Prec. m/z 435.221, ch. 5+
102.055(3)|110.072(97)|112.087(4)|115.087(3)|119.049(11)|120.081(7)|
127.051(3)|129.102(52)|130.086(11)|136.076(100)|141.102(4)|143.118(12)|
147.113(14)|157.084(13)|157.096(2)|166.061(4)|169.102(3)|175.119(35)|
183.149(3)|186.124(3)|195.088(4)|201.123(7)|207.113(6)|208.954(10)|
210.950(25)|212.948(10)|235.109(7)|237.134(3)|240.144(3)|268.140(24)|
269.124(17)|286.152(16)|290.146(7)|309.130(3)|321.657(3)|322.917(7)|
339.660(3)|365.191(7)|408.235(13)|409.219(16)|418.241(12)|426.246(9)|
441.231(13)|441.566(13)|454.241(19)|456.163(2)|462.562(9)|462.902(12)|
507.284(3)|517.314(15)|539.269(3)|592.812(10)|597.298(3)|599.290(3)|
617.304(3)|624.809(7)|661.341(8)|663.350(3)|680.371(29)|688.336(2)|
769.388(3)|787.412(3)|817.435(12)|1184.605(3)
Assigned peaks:
* 175.119 = y(1) +R
* 290.146 = y(2) +D
* 418.241 = y(3) +K
* 517.314 = y(4) +V
* 680.371 = y(5) +Y
* 817.435 = y(6) +H
* 409.219 = y(6)++
* 624.809 = y(10)++
* 462.562 = y(11)+++ +H
* 597.298 = y(15)+++
* 286.152 = b(2) +ER
* 454.241 = b(4) +PA
* 617.304 = b(5) +Y
* 688.336 = b(6) +A
* 787.412 = b(7) +V
* 663.350 = y(5)-NH3
* 592.812 = y(10)-CH4SO++
* 268.140 = b(2)-H2O
* 269.124 = b(2)-NH3
* 365.191 = b(3)-H2O
* 599.290 = b(5)-H2O
* 102.055 = a(1)
* 426.246 = a(4)
* 195.088 = int(HG)
* 207.113 = int(AY-CO)
* 235.109 = int(AY)
* 237.134 = int(VH)
* 309.130 = int(HGN)
* 456.163 = int(HGNM[Oxidation])
* 110.072 = immonium H
* 112.087 = immonium R-NH3
* 136.076 = immonium Y
Candidate: ERPAYAVHGNM[Oxidation]LHYVKDR (0.99)
Formula: C95H146N30O27S
Theoretical neutral mass: 2171.0694 Da
Explained intensity: 64%
Cleavages seen: 13 of 17
From protein: Coatomer subunit alpha (COPA, P53621)
Organism: Homo sapiens
Neutral mass: 2171.069 Da
Residues the ladder does not order: E1-R2, G9-L12

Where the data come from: Biological source: Homo sapiens. Sample details: material: peripheral blood mononuclear cells; treatment: untreated control; extract: cytoplasmic proteins; method: LC-MS/MS, Q Exactive. The proteins underwent trypsin digestion. The peptide ions were fragmented by HCD.